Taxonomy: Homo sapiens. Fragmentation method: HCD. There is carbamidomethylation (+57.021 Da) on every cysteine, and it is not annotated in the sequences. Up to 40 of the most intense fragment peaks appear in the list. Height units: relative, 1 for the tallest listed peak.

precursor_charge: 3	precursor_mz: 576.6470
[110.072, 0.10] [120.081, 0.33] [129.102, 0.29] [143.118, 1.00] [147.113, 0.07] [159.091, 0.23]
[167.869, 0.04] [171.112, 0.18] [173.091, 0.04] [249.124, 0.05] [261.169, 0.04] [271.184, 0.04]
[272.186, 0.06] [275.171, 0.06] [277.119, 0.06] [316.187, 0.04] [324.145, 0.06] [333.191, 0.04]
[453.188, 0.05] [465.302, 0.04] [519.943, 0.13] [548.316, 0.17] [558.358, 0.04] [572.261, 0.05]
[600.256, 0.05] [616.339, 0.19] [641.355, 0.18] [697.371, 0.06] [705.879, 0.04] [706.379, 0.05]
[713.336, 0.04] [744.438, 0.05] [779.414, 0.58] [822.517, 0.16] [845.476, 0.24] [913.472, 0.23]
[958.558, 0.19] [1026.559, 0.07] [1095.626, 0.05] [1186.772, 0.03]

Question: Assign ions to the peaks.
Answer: 147.113 -> y1+ +K, 275.171 -> y3+ +GA, 616.339 -> y7+, 744.438 -> y8+ +K, 845.476 -> y9+ +T, 958.558 -> y10+ +I, 1095.626 -> y11+ +H, 548.316 -> y11++, 641.355 -> y12++ +W, 705.879 -> y13++ +E, 779.414 -> y14++ +F, 519.943 -> y14+++, 171.112 -> b2+ +AV, 129.102 -> y1-H2O+, 697.371 -> y13-NH3++, 143.118 -> a2+, 249.124 -> FE-CO internal, 277.119 -> FE internal, 324.145 -> WH internal, 453.188 -> EWH internal, 600.256 -> FEWH internal, 110.072 -> imm. H, 120.081 -> imm. F, 159.091 -> imm. W, 706.379 -> y13++ M+1

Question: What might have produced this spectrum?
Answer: AVFEWHITKGGNIGAK
Conf.: very high